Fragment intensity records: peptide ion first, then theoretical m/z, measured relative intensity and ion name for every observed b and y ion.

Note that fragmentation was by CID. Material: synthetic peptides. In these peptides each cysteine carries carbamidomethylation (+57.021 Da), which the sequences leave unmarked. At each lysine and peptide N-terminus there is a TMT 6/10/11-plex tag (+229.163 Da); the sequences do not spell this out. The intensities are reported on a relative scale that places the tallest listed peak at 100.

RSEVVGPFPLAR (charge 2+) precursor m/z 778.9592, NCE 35
```
* 386.271 35 b(1)
* 429.256 3 b(6)^2+
* 456.293 24 y(4)
* 473.303 11 b(2)
* 477.782 8 b(7)^2+
* 542.811 3 y(10)^2+
* 551.316 32 b(8)^2+
* 586.327 5 y(11)^2+
* 599.843 35 b(9)^2+
* 602.346 57 b(3)
* 603.361 14 y(5)
* 656.385 73 b(10)^2+
* 691.903 73 b(11)^2+
* 700.414 95 y(6)
* 701.414 73 b(4)
* 757.436 100 y(7)
* 800.483 24 b(5)
* 856.504 22 y(8)
* 857.504 24 b(6)
* 954.557 3 b(7)
* 955.572 84 y(9)
* 1084.615 32 y(10)
* 1101.625 54 b(8)
* 1171.647 97 y(11)
* 1311.762 14 b(10)
* 1382.799 73 b(11)
```

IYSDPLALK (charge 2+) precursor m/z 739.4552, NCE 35
```
* 343.254 7 b(1)
* 376.276 11 y(1)
* 489.360 8 y(2)
* 506.318 5 b(2)
* 560.397 7 y(3)
* 593.350 3 b(3)
* 673.481 2 y(4)
* 708.377 95 b(4)
* 770.534 100 y(5)
* 885.561 4 y(6)
* 918.513 3 b(6)
* 972.593 6 y(7)
* 989.551 7 b(7)
* 1102.635 8 b(8)
* 1135.656 18 y(8)
```

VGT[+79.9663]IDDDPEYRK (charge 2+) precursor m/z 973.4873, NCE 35
```
* 376.276 5 y(1)
* 386.260 1 b(2)
* 518.785 2 y(6)^2+
* 567.274 2 b(3)
* 695.440 15 y(3)
* 785.853 11 b(11)^2+
* 795.385 12 b(5)
* 809.372 2 y(11)^2+
* 910.412 55 b(6)
* 921.536 100 y(5)
* 1025.439 52 b(7)
* 1036.562 29 y(6)
* 1151.589 16 y(7)
* 1251.534 3 b(9)
* 1266.616 4 y(8)
* 1379.700 11 y(9)
```

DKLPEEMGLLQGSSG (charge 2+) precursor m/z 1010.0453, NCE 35
```
* 345.197 12 b(1)
* 435.183 3 y(5)
* 548.267 2 y(6)
* 651.362 12 b(7)^2+
* 679.873 25 b(8)^2+
* 702.455 6 b(2)
* 718.373 3 y(8)
* 736.415 72 b(9)^2+
* 792.957 64 b(10)^2+
* 815.539 37 b(3)
* 837.950 3 y(14)^2+
* 849.413 6 y(9)
* 856.987 100 b(11)^2+
* 885.497 32 b(12)^2+
* 912.592 3 b(4)
* 929.013 19 b(13)^2+
* 972.529 19 b(14)^2+
* 978.456 27 y(10)
* 1041.635 6 b(5)
* 1107.499 2 y(11)
* 1170.677 15 b(6)
* 1204.551 11 y(12)
* 1301.718 9 b(7)
* 1317.635 1 y(13)
* 1358.739 5 b(8)
* 1471.823 19 b(9)
* 1584.907 13 b(10)
* 1674.893 6 y(14)
```

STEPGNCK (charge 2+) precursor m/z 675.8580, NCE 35
```
* 317.202 9 b(1)
* 376.276 9 y(1)
* 402.715 2 y(5)^2+
* 418.250 9 b(2)
* 517.761 3 y(7)^2+
* 536.306 8 y(2)
* 547.292 72 b(3)
* 644.345 14 b(4)
* 650.349 3 y(3)
* 701.367 1 b(5)
* 707.371 6 y(4)
* 804.424 100 y(5)
* 815.410 5 b(6)
* 933.466 7 y(6)
* 975.440 4 b(7)
* 1034.514 11 y(7)
```

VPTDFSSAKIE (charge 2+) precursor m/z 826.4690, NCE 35
```
* 329.239 31 b(1)
* 527.339 1 b(3)
* 618.402 6 y(3)
* 642.366 38 b(4)
* 662.353 11 y(10)^2+
* 689.440 4 y(4)
* 696.400 35 b(9)^2+
* 752.942 24 b(10)^2+
* 776.472 7 y(5)
* 789.434 5 b(5)
* 863.504 10 y(6)
* 876.466 2 b(6)
* 963.498 2 b(7)
* 1010.572 45 y(7)
* 1034.536 3 b(8)
* 1125.599 4 y(8)
* 1226.647 2 y(9)
* 1323.699 100 y(10)
```

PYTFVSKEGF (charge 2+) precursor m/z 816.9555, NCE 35
```
* 490.286 17 b(2)
* 521.792 1 y(7)^2+
* 572.316 9 y(8)^2+
* 591.334 22 b(3)
* 641.384 37 b(7)^2+
* 653.848 13 y(9)^2+
* 705.905 76 b(8)^2+
* 709.408 12 y(4)
* 734.416 100 b(9)^2+
* 738.402 39 b(4)
* 796.440 51 y(5)
* 837.471 25 b(5)
* 895.509 28 y(6)
* 924.503 10 b(6)
* 1042.577 29 y(7)
* 1143.625 27 y(8)
* 1306.688 8 y(9)
* 1410.803 2 b(8)
```